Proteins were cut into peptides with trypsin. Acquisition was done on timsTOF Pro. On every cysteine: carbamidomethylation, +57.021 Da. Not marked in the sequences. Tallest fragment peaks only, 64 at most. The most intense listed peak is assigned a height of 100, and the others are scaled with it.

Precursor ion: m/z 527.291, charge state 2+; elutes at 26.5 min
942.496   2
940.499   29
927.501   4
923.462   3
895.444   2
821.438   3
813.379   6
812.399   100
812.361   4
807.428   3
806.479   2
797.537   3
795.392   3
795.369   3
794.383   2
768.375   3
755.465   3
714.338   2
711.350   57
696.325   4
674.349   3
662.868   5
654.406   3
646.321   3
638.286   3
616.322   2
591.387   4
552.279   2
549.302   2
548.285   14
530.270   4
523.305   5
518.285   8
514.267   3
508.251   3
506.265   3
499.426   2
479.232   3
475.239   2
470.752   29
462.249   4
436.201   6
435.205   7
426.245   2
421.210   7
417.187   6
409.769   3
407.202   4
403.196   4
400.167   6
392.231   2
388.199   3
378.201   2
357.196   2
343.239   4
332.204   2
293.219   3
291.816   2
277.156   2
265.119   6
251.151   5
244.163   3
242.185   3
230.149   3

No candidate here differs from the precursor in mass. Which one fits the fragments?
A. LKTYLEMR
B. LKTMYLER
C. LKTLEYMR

Final answer: A, LKTYLEMR.

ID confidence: almost certain
What each peak is: internal KT = 230.15 | b2 = 242.19 | internal TY = 265.12 | internal YL = 277.16 | b3 = 343.24 | internal TYL = 378.20 | y3-H2O = 417.19 | y3 = 435.21 | y7++ = 470.75 | parent-H2O++ = 518.29 | y4-H2O = 530.27 | y4 = 548.29 | y5 = 711.35 | y6-H2O = 794.38 | y6-NH3 = 795.37 | y6 = 812.40 | y7-NH3 = 923.46 | y7 = 940.50